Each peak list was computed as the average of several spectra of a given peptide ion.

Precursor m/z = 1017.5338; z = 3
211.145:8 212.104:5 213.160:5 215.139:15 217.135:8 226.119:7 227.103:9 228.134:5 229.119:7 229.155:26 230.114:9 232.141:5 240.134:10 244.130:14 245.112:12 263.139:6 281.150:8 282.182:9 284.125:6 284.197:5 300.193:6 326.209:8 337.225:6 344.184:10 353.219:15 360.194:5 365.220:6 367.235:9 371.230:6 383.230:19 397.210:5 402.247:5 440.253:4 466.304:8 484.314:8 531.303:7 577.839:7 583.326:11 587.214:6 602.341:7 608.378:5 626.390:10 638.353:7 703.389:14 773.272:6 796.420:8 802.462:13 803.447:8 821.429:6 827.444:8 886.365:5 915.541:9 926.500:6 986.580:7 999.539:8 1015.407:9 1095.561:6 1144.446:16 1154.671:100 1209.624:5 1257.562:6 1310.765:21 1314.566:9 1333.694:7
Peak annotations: 232.141 y2+, 531.303 y4+, 602.341 y5+, 703.389 y6+, 802.462 y7+, 915.541 y8+, 986.580 y9+, 1154.671 y11+, 577.839 y11++, 1310.765 y13+, 300.193 b3+, 484.314 b5+, 282.182 b3-H2O+, 466.304 b5-H2O+, 226.119 internal-APG, 240.134 internal-PAA, 284.197 internal-ALV, 353.219 internal-PAAL, 367.235 internal-IGVP, 587.214 internal-PGMGED
Peptide call: VSILAPGMGEDGELEEIGVPAALVTAWLGR (90%)
PTMs: none | Monoisotopic mass: 3049.5794 Da | Cleavages seen: 11 of 29

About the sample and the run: Material from Escherichia coli was analysed. Ions fragmented via HCD.